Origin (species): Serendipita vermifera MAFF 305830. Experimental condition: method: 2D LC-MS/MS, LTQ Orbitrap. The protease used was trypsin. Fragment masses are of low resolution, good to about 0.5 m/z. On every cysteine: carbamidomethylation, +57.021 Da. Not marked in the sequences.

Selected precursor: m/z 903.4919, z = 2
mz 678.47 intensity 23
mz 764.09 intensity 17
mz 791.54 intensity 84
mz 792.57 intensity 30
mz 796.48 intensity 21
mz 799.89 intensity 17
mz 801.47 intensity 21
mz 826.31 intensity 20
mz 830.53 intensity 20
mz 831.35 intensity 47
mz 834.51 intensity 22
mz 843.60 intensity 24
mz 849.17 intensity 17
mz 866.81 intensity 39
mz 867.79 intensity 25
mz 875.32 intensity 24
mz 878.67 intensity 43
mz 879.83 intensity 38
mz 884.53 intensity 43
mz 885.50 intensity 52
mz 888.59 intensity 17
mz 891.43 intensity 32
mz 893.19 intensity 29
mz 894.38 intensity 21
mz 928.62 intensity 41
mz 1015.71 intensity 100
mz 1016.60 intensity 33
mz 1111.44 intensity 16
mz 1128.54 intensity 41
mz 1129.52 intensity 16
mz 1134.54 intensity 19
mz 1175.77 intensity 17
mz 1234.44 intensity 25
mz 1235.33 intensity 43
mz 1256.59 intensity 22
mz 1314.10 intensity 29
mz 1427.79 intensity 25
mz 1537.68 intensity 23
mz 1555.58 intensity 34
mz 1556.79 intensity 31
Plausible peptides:
- IHELGQISPAEEELLK: very strong, 99%
Mods: none
Chemical formula: C80H132N20O27
Cleavages seen: 8 of 15
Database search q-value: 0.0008
Taxon: Serendipita vermifera
Observed mass: 1804.969 Da
Annotation: 678.47 [b(6)], 791.54 [b(7)], 792.57 [b(7) M+1], 830.53 [b(15)²⁺], 831.35 [y(7)], 878.67 [b(8)], 928.62 [y(8)], 1015.71 [y(9)], 1016.60 [y(9) M+1], 1128.54 [y(10)], 1129.52 [y(10) M+1], 1175.77 [b(11)], 1256.59 [y(11)], 1555.58 [y(14)]